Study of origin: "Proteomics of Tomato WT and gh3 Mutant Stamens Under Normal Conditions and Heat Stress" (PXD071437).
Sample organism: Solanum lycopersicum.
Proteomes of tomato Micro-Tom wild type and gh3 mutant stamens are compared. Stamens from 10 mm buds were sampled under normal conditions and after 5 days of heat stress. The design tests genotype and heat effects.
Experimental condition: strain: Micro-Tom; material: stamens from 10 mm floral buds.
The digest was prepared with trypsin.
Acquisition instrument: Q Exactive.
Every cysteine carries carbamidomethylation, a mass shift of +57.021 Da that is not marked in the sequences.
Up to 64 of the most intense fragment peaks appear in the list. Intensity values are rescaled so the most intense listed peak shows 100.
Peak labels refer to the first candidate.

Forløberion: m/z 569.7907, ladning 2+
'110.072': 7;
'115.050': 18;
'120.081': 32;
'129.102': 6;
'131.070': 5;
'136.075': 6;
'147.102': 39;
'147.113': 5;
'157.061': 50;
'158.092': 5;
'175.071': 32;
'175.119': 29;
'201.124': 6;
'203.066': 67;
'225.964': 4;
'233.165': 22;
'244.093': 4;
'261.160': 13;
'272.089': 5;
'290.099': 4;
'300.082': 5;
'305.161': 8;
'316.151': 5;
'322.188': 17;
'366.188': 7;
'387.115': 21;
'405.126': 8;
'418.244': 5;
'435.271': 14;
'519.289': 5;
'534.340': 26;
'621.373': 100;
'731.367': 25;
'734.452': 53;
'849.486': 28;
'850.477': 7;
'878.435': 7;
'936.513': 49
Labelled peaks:
175.119	y1 +R
322.188	y2 +F
435.271	y3 +L
534.340	y4 +V
621.373	y5 +S
734.452	y6 +L
849.486	y7 +D
936.513	y8 +S
203.066	b2 +SD
290.099	b3 +S
405.126	b4 +D
158.092	y1-NH3
305.161	y2-NH3
418.244	y3-NH3
272.089	b3-H2O
387.115	b4-H2O
175.071	a2
201.124	int(LS)
233.165	int(LF-CO)
261.160	int(LF)
316.151	int(SDL)
120.081	imm(F)
Proposed peptide: SDSDLSVLFR
Confidence: 0.99
Formula: C49H79N13O18 | Calculated monoisotopic mass: 1137.5666 Da | Error: +0.2 ppm | Intensity explained: 73% | Source protein: Pectinesterase (LOC101261426, A0A3Q7H5H2) | Location: 339-348 | Species: Solanum lycopersicum | Order not shown by the fragments: S1-D2